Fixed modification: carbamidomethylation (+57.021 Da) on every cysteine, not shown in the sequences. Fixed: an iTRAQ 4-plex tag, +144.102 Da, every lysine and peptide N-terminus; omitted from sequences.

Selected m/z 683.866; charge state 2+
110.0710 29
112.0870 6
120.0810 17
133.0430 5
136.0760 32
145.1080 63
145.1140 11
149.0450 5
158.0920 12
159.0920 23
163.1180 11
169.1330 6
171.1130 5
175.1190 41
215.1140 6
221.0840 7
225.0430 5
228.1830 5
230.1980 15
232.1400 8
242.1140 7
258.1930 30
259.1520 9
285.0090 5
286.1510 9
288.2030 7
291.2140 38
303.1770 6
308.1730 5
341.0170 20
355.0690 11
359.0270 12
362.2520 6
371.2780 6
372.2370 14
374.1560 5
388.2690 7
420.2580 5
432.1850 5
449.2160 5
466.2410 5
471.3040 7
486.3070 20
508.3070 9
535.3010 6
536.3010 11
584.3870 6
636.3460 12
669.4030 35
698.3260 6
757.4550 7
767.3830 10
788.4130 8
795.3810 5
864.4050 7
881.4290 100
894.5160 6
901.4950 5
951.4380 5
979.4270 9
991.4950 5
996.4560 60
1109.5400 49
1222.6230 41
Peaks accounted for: 175.1190 (y1), 232.1400 (y2), 303.1770 (y3), 466.2410 (y4), 636.3460 (y6), 767.3830 (y7), 881.4290 (y8), 996.4560 (y9), 1109.5400 (y10), 258.1930 (b1), 371.2780 (b2), 486.3070 (b3), 788.4130 (b6), 901.4950 (b7), 158.0920 (y1-NH3), 215.1140 (y2-NH3), 286.1510 (y3-NH3), 449.2160 (y4-NH3), 864.4050 (y8-NH3), 979.4270 (y9-NH3), 230.1980 (a1), 171.1130 (GL internal), 112.0870 (immonium R-NH3), 136.0760 (immonium Y), 145.1080 (whole tag)
What it could be:
1) ILN(+0.98)NMGLYAGR | 0.99
Mods: deamidation on N3
Chemical formula: C57[13C]3H99N16[15N]O17S
Explained intensity: 55%
Cleavages seen: 10 of 10
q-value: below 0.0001
From protein: 1700080O16Rik protein (Magea14, Q9D9G4)
Residues: 192-202
Organism: Mus musculus

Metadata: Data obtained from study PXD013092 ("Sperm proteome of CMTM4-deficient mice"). This one is from Mus musculus. Recorded for this sample: material: sperm; itraq mix: Cmtm4 knockout and wild type. Proteins were subjected to digestion with trypsin. MS/MS acquired on Q Exactive.